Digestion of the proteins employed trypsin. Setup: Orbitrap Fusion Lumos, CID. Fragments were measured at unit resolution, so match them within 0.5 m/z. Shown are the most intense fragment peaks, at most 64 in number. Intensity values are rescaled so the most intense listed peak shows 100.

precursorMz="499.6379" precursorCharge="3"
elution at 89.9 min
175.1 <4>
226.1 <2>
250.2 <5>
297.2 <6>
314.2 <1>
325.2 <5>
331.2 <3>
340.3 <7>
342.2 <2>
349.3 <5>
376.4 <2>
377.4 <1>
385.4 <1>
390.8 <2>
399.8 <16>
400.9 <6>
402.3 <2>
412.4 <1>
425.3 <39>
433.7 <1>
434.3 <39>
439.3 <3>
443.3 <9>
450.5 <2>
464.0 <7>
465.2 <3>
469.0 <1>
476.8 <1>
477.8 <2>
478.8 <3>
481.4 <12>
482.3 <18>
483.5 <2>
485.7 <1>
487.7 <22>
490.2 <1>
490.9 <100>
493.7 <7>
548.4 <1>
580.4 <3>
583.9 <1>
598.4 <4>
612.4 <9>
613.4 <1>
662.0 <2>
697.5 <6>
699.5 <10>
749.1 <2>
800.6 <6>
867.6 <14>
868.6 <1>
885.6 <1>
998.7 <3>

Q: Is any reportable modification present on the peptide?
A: Yes, the peptide carries a TMT 6/10/11-plex tag on the N-terminus.

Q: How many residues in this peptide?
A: It has 13 residues.

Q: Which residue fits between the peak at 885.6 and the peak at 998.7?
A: Observed 113.1, residue mass 113.1, matched to leucine or isoleucine (L/I).

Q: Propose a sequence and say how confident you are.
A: [TMT6plex]-APVTVTSLPAGVR (0.99)

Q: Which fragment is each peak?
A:
y1 175.1
y5(2+) 250.2
y3 331.2
b6-H2O(2+) 390.8
b6(2+) 399.8
y4 402.3
b7-H2O(2+) 434.3
b7(2+) 443.3
y5-H2O 481.4
y5-NH3 482.3
y5-NH3 M+1 483.5
b8-H2O(2+) 490.9
precursor-H2O(3+) 493.7
b4-H2O 580.4
b4 598.4
y6 612.4
y6 M+1 613.4
b5 697.5
y7 699.5
y8 800.6
b7-H2O 867.6
b7-H2O M+1 868.6
b7 885.6
b8 998.7

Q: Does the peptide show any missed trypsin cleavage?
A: No missed cleavages.